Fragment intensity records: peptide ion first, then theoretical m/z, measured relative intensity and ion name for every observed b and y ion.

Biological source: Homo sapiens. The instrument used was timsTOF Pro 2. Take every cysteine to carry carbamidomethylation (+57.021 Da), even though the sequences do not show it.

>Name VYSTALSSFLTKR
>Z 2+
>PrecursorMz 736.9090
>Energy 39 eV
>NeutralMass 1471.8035
> m/z = 263.139; height = 100; ann = b2
> m/z = 350.171; height = 42; ann = b3
> m/z = 404.262; height = 17; ann = y3
> m/z = 522.256; height = 35; ann = b5
> m/z = 664.414; height = 68; ann = y5
> m/z = 751.446; height = 41; ann = y6
> m/z = 838.478; height = 83; ann = y7
> m/z = 951.562; height = 18; ann = y8
> m/z = 1022.599; height = 70; ann = y9
> m/z = 1123.647; height = 52; ann = y10
> m/z = 1210.679; height = 52; ann = y11
> m/z = 1373.742; height = 17; ann = y12

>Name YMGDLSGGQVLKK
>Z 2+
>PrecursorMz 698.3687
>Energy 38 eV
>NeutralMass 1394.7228
> m/z = 275.208; height = 15; ann = y2
> m/z = 295.111; height = 54; ann = b2
> m/z = 352.133; height = 14; ann = b3
> m/z = 388.292; height = 66; ann = y3
> m/z = 467.159; height = 82; ann = b4
> m/z = 487.360; height = 100; ann = y4
> m/z = 580.244; height = 28; ann = b5
> m/z = 615.419; height = 66; ann = y5
> m/z = 672.440; height = 16; ann = y6
> m/z = 724.297; height = 34; ann = b7
> m/z = 729.462; height = 59; ann = y7
> m/z = 816.494; height = 45; ann = y8
> m/z = 909.377; height = 15; ann = b9
> m/z = 929.578; height = 28; ann = y9
> m/z = 1044.605; height = 31; ann = y10
> m/z = 1101.626; height = 70; ann = y11
> m/z = 1249.625; height = 16; ann = b12

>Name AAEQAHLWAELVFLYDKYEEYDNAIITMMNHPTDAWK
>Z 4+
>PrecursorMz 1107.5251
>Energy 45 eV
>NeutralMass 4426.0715
> m/z = 333.192; height = 66; ann = y2
> m/z = 404.229; height = 43; ann = y3
> m/z = 471.220; height = 100; ann = b5
> m/z = 550.253; height = 39; ann = y9^2
> m/z = 554.265; height = 64; ann = b10^2
> m/z = 608.279; height = 77; ann = b6
> m/z = 615.773; height = 16; ann = y10^2
> m/z = 660.341; height = 18; ann = b12^2
> m/z = 717.357; height = 56; ann = y6
> m/z = 721.363; height = 97; ann = b7
> m/z = 733.875; height = 56; ann = b13^2
> m/z = 1010.966; height = 72; ann = y17^2
> m/z = 1099.499; height = 16; ann = y9
> m/z = 1107.522; height = 67; ann = b10
> m/z = 1221.541; height = 66; ann = y20^2
> m/z = 1230.539; height = 46; ann = y10
> m/z = 1319.674; height = 93; ann = b12
> m/z = 1331.587; height = 16; ann = y11
> m/z = 1343.129; height = 16; ann = b22^2
> m/z = 1435.669; height = 95; ann = b24^2
> m/z = 1444.671; height = 85; ann = y12
> m/z = 1492.211; height = 16; ann = b25^2
> m/z = 1554.709; height = 20; ann = y25^2
> m/z = 1599.277; height = 18; ann = b27^2

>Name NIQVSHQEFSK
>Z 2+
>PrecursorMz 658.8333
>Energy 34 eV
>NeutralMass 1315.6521
> m/z = 228.134; height = 56; ann = b2
> m/z = 234.145; height = 45; ann = y2
> m/z = 356.193; height = 60; ann = b3
> m/z = 381.213; height = 100; ann = y3
> m/z = 510.256; height = 86; ann = y4
> m/z = 638.314; height = 38; ann = y5
> m/z = 775.373; height = 41; ann = y6
> m/z = 807.411; height = 15; ann = b7
> m/z = 862.405; height = 37; ann = y7
> m/z = 961.474; height = 62; ann = y8
> m/z = 1083.522; height = 14; ann = b9
> m/z = 1089.532; height = 49; ann = y9

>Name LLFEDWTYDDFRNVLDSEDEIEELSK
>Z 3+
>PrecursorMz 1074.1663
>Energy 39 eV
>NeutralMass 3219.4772
> m/z = 227.175; height = 37; ann = b2
> m/z = 347.229; height = 32; ann = y3
> m/z = 374.244; height = 34; ann = b3
> m/z = 503.286; height = 96; ann = b4
> m/z = 605.314; height = 54; ann = y5
> m/z = 804.393; height = 16; ann = b6
> m/z = 847.441; height = 56; ann = y7
> m/z = 905.440; height = 34; ann = b7
> m/z = 907.923; height = 75; ann = b14^2
> m/z = 961.971; height = 100; ann = y16^2
> m/z = 962.468; height = 35; ann = y8
> m/z = 964.465; height = 72; ann = b15^2
> m/z = 1021.978; height = 32; ann = b16^2
> m/z = 1068.504; height = 68; ann = b8
> m/z = 1091.510; height = 15; ann = y9
> m/z = 1158.529; height = 49; ann = y19^2
> m/z = 1178.542; height = 29; ann = y10
> m/z = 1209.053; height = 51; ann = y20^2
> m/z = 1293.569; height = 19; ann = y11
> m/z = 1302.093; height = 63; ann = y21^2
> m/z = 1359.606; height = 16; ann = y22^2
> m/z = 1406.653; height = 43; ann = y12
> m/z = 1424.128; height = 65; ann = y23^2
> m/z = 1494.177; height = 15; ann = b24^2
> m/z = 1497.662; height = 37; ann = y24^2

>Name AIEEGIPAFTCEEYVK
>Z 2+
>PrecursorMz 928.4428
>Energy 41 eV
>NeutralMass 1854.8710
> m/z = 314.171; height = 68; ann = b3
> m/z = 409.245; height = 46; ann = y3
> m/z = 443.214; height = 21; ann = b4
> m/z = 500.235; height = 100; ann = b5
> m/z = 538.287; height = 19; ann = y4
> m/z = 613.319; height = 67; ann = b6
> m/z = 667.330; height = 20; ann = y5
> m/z = 928.408; height = 10; ann = y7
> m/z = 1075.476; height = 10; ann = y8
> m/z = 1243.566; height = 75; ann = y10
> m/z = 1356.650; height = 20; ann = y11
> m/z = 1413.672; height = 23; ann = y12

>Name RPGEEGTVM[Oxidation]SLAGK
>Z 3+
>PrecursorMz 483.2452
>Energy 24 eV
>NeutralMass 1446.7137
> m/z = 361.199; height = 38; ann = y7^2
> m/z = 364.172; height = 53; ann = b7^2
> m/z = 388.255; height = 67; ann = y4
> m/z = 440.225; height = 29; ann = b4
> m/z = 440.234; height = 26; ann = y9^2
> m/z = 475.287; height = 48; ann = y5
> m/z = 622.323; height = 47; ann = y6
> m/z = 626.289; height = 28; ann = b6
> m/z = 721.391; height = 33; ann = y7
> m/z = 727.337; height = 100; ann = b7
> m/z = 826.405; height = 12; ann = b8

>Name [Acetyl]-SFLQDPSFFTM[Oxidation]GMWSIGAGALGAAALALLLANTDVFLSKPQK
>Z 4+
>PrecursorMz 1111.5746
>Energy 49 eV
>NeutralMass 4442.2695
> m/z = 277.118; height = 11; ann = b2
> m/z = 390.202; height = 57; ann = b3
> m/z = 500.319; height = 28; ann = y4
> m/z = 518.261; height = 39; ann = b4
> m/z = 879.512; height = 11; ann = y16^2
> m/z = 1042.609; height = 100; ann = y20^2
> m/z = 1111.510; height = 11; ann = b9
> m/z = 1276.690; height = 30; ann = y11
> m/z = 1355.779; height = 12; ann = y28^2

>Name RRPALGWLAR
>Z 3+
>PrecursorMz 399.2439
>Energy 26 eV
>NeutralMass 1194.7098
> m/z = 326.206; height = 71; ann = b6^2
> m/z = 359.240; height = 55; ann = y3
> m/z = 419.246; height = 100; ann = b7^2
> m/z = 545.319; height = 22; ann = y4
> m/z = 602.341; height = 69; ann = y5
> m/z = 651.405; height = 51; ann = b6
> m/z = 715.425; height = 53; ann = y6
> m/z = 837.484; height = 41; ann = b7
> m/z = 883.515; height = 88; ann = y8